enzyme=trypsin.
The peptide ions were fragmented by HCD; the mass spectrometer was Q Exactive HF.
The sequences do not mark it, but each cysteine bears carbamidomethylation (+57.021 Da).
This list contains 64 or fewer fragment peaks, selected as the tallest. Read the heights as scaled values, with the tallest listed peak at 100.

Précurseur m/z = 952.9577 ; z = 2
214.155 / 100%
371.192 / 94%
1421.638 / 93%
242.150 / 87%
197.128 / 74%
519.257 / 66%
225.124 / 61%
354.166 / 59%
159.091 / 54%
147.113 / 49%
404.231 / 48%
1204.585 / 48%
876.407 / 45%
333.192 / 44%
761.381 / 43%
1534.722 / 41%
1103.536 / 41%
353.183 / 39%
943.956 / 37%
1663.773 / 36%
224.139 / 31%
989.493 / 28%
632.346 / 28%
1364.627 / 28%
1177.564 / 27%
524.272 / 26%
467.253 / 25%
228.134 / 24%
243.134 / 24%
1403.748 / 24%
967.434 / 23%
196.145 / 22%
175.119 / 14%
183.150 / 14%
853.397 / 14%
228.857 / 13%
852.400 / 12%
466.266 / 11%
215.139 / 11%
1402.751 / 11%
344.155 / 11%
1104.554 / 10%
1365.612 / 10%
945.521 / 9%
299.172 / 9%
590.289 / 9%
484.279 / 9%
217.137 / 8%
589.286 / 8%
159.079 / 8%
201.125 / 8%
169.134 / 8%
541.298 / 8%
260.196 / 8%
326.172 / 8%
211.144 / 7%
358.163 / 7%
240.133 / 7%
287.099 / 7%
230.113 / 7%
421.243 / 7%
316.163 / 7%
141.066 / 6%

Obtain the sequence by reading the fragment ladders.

For precursor m/z 952.9577 and charge 2+: neutral mass 1903.901 Da.

y ions in order from the C-terminus, measured from water plus a proton (19.018):
y1 147.113: +128.095 = K
y2 333.192: +186.079 = W
y3 404.231: +71.039 = A
y4 519.257: +115.026 = D
y5 632.346: +113.089 = L/I
y6 761.381: +129.035 = E
y7 876.407: +115.026 = D
y8 989.493: +113.086 = L/I
y9 1103.536: +114.043 = N
y10 1204.585: +101.049 = T
y11 1364.627: +160.042 = C(+57.02)
y12 1421.638: +57.011 = G
y13 1534.722: +113.084 = L/I
y14 1663.773: +129.051 = E
What is left from the last y ion to MH+: 241.14 = tentatively L/I + Q, order unknown

b series, read from the N-terminus, beginning at a proton (1.007):
b2 242.150: +241.143 = tentatively L/I + Q, order unknown
b3 371.192: +129.042 = E
b4 484.279: +113.087 = L/I
b5 541.298: +57.019 = G

The steps fix [241.143 Da]ELGCTNLDELDAWK, where a mass stands for residues that they leave open. Mass does not tell L from I, so L stands for either.

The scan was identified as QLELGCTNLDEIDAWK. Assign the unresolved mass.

241.143: QL, 241.143 by calculation
Total: 1903.899 Da calculated, 1903.901 Da from the precursor.

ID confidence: 99%
Marked peaks: 214.155 = a2+ | 371.192 = b3+ | 1421.638 = y12+ | 242.150 = b2+ | 519.257 = y4+ | 225.124 = b2-NH3+ | 354.166 = b3-NH3+ | 159.091 = W immonium | 147.113 = y1+ | 404.231 = y3+ | 1204.585 = y10+ | 876.407 = y7+ | 333.192 = y2+ | 761.381 = y6+ | 1534.722 = y13+ | 1103.536 = y9+ | 353.183 = b3-H2O+ | 943.956 = prec-H2O++ | 1663.773 = y14+ | 224.139 = b2-H2O+ | 989.493 = y8+ | 632.346 = y5+ | 1364.627 = y11+ | 524.272 = b5-NH3+ | 467.253 = b4-NH3+ | 228.134 = int(NL) | 243.134 = int(LE) | 466.266 = b4-H2O+ | 215.139 = int(LE-CO) | 484.279 = b4+ | 541.298 = b5+ | 358.163 = int(LDE) | 316.163 = y2-NH3+